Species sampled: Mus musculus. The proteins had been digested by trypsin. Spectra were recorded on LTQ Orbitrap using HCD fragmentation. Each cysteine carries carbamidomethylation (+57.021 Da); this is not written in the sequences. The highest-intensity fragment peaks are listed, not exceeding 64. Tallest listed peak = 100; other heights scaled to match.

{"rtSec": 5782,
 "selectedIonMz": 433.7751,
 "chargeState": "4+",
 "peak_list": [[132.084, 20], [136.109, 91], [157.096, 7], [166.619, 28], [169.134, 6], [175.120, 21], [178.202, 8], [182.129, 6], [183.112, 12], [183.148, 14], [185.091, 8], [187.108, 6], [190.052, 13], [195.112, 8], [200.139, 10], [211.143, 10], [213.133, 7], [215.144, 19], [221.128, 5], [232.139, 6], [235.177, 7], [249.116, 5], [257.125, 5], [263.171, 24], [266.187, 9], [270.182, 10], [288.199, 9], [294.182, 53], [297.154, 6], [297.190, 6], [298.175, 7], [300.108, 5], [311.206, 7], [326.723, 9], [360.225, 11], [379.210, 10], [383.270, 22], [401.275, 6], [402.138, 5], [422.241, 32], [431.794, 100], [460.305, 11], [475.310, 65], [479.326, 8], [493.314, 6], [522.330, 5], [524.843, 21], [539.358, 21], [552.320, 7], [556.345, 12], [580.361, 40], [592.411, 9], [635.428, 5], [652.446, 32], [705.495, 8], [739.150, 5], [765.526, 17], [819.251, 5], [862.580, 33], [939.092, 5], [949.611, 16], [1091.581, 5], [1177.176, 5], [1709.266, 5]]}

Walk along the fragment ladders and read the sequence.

At charge 4+, a precursor m/z of 433.7751 gives a neutral mass of 1731.071 Da.

y ladder, starting at 19.018 for water plus a proton, read from the C-terminus:
y1 175.120: +156.102 = R
y2 232.139: +57.019 = G
y3 379.210: +147.071 = F
y4 539.358: +160.148 = K(+32.06)
y5 652.446: +113.088 = L/I
y6 765.526: +113.080 = L/I
y7 862.580: +97.054 = P
y8 949.611: +87.031 = S
Subtracting the last y ion from MH+: 782.47 = a gap (residues unknown)

Beginning at a proton (1.007), read the b ions from the N-terminus:
b? 263.171: +262.164 = a gap (residues unknown)
b? 360.225: +97.054 = P
b? 556.345: +196.120 = a gap consistent with P + V

The complement of y 949.611 lies 227.13 from b 556.345: a gap consistent with A + R, or L/I + N, or Q + V

The steps fix [262.164]P[196.120][227.13]SPLLK(+32.06)FGR, where a mass stands for residues that they leave open. L = Leu or Ile.

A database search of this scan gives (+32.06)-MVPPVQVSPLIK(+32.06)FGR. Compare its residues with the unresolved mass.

262.164: (+32.06)-MV, 262.165 by calculation
196.120: PV, 196.121 by calculation
227.13: QV, 227.127 by calculation
Its calculated mass is 1731.072 Da, and the precursor gives 1731.071.

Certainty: probable, 90%
Labelled peaks: 175.120 = y1, 232.139 = y2, 379.210 = y3, 539.358 = y4, 270.182 = y4++, 652.446 = y5, 326.723 = y5++, 765.526 = y6, 383.270 = y6++, 862.580 = y7, 431.794 = y7++, 288.199 = y7+++, 949.611 = y8, 475.310 = y8++, 524.843 = y9++, 263.171 = b2, 360.225 = b3, 556.345 = b5, 522.330 = y4-NH3, 580.361 = y10-NH3++, 136.109 = a1, 235.177 = a2, 157.096 = int. SP-CO, 183.148 = int. PL-CO, 185.091 = int. SP, 187.108 = int. VS, 195.112 = int. PP, 211.143 = int. PL, 294.182 = int. VPP, 298.175 = int. SPL, 422.241 = int. PPVQ